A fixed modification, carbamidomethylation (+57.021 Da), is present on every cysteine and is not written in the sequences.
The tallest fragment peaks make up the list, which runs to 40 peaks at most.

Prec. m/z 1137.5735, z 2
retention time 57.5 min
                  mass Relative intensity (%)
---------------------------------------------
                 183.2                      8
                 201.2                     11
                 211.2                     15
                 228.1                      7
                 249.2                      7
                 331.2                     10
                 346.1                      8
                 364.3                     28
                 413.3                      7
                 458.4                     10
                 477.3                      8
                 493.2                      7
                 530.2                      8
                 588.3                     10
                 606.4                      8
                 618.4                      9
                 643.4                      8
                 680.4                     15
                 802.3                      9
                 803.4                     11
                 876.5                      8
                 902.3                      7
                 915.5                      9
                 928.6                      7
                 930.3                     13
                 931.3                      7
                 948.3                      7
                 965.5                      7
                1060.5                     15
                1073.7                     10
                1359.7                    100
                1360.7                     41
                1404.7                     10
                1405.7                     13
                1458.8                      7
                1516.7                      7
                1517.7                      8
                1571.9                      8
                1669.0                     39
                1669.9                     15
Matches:
1. SLYIEPLVPSDQEGGACPLTK (prob. 0.99)
Modified residues: only the fixed ones
Calculated mass: 2273.1249 Da
Precursor error: +3.3 ppm
Intensity explained: 66%
Bonds covered: 11 of 20
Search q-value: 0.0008
Source protein: IF rod domain-containing protein (Tb11.52.0008, Q382P4)
Species: Trypanosoma brucei
Order not shown by the fragments: S1-L2, P9-D11, Q12-E13, G14-A16, P18-K21
What each peak is: y13 1359.7, y13 isotope 1360.7, y16 1669.0, b3 364.3, y16 isotope 1669.9, y13^2+ 680.4, y10 1060.5, y8 803.4, b2 201.2, y4 458.4, y11^2+ or b5-H2O 588.3, y5 618.4, b8 915.5, y15 1571.9, b4 477.3, b3-H2O 346.1, b2-H2O 183.2, b5 606.4, y14 1458.8

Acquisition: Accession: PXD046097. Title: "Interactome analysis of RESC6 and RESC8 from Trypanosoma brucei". The sample originates from Trypanosoma brucei. Sample conditions: strain: procyclic form 29-13; material: mitochondrial extract; extract: streptavidin pulldown of biotinylated proteins; genotype: RESC8-TurboID, RESC14 RNAi. For digestion, trypsin was used. Run on Orbitrap Fusion Lumos, fragmented with HCD. The fragment scans are low resolution (about ±0.5 m/z).